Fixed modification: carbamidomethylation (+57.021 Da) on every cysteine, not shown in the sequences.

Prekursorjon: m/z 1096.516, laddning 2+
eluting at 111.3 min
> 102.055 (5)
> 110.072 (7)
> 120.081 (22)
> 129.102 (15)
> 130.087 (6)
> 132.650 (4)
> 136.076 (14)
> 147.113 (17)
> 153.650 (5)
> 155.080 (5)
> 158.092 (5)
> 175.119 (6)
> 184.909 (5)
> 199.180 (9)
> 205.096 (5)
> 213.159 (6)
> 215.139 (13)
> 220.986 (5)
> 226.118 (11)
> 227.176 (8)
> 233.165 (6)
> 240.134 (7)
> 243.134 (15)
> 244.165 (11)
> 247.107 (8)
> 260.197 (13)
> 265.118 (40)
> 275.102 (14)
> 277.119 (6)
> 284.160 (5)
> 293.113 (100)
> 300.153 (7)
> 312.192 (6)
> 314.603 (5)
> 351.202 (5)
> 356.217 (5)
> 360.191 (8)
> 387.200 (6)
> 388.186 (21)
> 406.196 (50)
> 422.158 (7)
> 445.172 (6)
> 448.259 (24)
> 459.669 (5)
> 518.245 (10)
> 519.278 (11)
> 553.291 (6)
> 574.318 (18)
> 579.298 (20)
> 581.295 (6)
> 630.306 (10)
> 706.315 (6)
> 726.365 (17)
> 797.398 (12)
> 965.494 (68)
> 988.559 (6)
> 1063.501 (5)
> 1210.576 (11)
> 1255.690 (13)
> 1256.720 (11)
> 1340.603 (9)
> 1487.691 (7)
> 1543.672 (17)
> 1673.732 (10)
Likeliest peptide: EYIIEGFEN[Deamidated]MPAAFMGMLK (toss-up, 50%); EYIIEGFENMPAAFMGMLK as its M+1 isotope (long shot, 10%)
A deamidated peptide is hard to tell from a heavier isotope of the unmodified one.
Identified fragments (top candidate):
m/z 293.113: b2
m/z 965.494: y9
m/z 406.196: b3
m/z 265.118: a2
m/z 448.259: y4
m/z 120.081: immonium F
m/z 388.186: b3-H2O
m/z 579.298: y5
m/z 726.365: y6
m/z 147.113: y1
m/z 243.134: int. IE
m/z 129.102: y1-H2O
m/z 136.076: immonium Y
m/z 275.102: b2-H2O
m/z 260.197: y2
m/z 215.139: int. IE-CO
m/z 797.398: y7
m/z 519.278: b4
m/z 1673.732: y15
m/z 630.306: b5-H2O
m/z 518.245: int. PAAFM
m/z 199.180: int. II-CO
m/z 1340.603: y12
m/z 227.176: int. II
m/z 240.134: int. PAA
m/z 300.153: int. IEG
m/z 130.087: y1-NH3
m/z 387.200: int. PAAF
m/z 277.119: int. FE
m/z 102.055: a1
m/z 356.217: int. IIE
m/z 205.096: int. GF

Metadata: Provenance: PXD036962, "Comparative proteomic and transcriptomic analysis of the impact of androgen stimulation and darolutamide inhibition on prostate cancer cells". This one is from Homo sapiens. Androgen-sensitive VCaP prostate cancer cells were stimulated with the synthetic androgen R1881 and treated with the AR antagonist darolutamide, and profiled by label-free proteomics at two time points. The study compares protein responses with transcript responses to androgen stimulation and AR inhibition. The sample: strain: VCaP; material: prostate cancer cell line. The digest was prepared with trypsin. MS instrument: Q Exactive Plus | fragmentation: HCD.